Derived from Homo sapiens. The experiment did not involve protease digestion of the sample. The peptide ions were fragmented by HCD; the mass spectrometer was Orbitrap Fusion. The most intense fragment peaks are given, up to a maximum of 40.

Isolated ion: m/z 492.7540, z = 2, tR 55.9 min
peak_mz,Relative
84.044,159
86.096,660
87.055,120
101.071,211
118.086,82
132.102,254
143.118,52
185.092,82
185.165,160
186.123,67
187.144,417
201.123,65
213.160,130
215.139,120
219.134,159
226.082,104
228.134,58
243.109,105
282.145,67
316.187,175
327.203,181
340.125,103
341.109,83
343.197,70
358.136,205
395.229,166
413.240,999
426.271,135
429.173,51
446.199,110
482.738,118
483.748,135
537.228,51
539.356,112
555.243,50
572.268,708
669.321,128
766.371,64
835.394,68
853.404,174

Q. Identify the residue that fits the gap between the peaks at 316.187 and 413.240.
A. Gap of 97.053 observed, consistent with residue mass 97.053 for proline (P).

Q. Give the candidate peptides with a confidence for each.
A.
* TLQNDPPSL	0.99

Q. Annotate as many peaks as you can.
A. 84.044 Imm-Q-17; 86.096 Imm-L/I; 87.055 Imm-N; 101.071 Imm-Q; 132.102 y1; 185.092 internal-PS; 187.144 a2; 201.123 y2-18; 215.139 b2; 219.134 y2; 243.109 internal-QN; 282.145 internal-PPS; 316.187 y3; 343.197 b3; 358.136 internal-QND; 395.229 y4-18; 413.240 y4; 483.748 precursor-18^2; 555.243 b5-17; 572.268 b5; 669.321 b6; 766.371 b7; 835.394 b8-18; 853.404 b8